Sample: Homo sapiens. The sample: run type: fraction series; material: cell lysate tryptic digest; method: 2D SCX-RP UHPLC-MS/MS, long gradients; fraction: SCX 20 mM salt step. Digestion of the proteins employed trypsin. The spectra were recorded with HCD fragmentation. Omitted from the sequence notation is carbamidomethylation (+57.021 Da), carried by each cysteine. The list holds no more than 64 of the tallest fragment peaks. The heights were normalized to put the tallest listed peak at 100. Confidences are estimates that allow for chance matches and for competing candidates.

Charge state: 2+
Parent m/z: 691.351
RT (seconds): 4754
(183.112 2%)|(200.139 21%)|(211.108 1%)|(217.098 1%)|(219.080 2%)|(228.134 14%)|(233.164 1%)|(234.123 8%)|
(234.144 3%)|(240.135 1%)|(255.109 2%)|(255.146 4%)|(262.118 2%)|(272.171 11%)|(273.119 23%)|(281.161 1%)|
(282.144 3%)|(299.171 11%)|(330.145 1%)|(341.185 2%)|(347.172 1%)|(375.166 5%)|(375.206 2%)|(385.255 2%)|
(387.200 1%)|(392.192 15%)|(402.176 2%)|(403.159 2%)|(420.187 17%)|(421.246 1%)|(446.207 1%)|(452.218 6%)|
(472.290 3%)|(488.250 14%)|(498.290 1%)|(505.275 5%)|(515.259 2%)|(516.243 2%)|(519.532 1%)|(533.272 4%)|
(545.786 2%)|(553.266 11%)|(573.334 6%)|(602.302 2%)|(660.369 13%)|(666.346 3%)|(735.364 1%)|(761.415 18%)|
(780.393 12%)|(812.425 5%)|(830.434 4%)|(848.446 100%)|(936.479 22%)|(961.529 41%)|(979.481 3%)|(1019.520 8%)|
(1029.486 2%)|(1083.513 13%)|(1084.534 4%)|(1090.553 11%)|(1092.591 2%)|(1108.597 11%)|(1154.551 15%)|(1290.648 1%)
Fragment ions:
- y2, 272.171
- y3, 385.255
- y4, 472.290
- y5, 573.334
- y6, 660.369
- y7, 761.415
- y8, 848.446
- y9, 961.529
- y10, 1108.597
- b3, 273.119
- b4, 420.187
- b5, 533.272
- y2-NH3, 255.146
- y8-H2O, 830.434
- b3-H2O, 255.109
- b4-H2O, 402.176
- b4-NH3, 403.159
- b5-H2O, 515.259
- b5-NH3, 516.243
- a4, 392.192
- a5, 505.275
- int NF-CO, 234.123
- int NF, 262.118
Candidate: TGNFISTSTSLPR selected as M+1 - probable
Matched intensity: 57% | Backbone bonds with an ion: 9 of 12 | Protein match: U3 small nucleolar RNA-associated protein 18 homolog (UTP18, Q9Y5J1) | Protein positions: 221-233 | Organism: Homo sapiens | Neutral mass: 1380.687 Da (M+1 peak)